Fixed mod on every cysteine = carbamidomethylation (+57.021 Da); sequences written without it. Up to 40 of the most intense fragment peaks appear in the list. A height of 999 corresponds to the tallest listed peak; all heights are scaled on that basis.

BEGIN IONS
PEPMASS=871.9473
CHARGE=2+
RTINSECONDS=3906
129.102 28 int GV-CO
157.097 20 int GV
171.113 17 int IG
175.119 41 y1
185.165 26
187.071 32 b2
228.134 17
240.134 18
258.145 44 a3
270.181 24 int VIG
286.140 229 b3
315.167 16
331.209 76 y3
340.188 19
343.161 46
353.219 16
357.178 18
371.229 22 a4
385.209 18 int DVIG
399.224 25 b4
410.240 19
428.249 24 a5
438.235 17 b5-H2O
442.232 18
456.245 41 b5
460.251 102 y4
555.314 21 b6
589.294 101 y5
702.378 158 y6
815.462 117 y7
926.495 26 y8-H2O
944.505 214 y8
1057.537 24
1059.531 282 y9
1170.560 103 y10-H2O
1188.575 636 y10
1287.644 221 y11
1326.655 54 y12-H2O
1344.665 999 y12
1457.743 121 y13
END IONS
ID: ADVIGVEDEIIEEGVR
Conf.: firm, 99%
PTMs: none | Formula: C74H123N19O29 | Theoretical neutral mass: 1741.8734 Da | Share of listed intensity explained: 94% | Backbone bonds with an ion: 13 of 15 | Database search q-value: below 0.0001 | Protein: Nicotinate phosphoribosyltransferase (pncB, A0A0B7H075) | Observed mass: 1741.880 Da

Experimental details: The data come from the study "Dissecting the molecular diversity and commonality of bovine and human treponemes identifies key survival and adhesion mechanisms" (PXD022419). The sample: organism: Treponema phagedenis; material: cell pellet. The peptides result from digestion with trypsin. Instrument for these spectra: Q Exactive.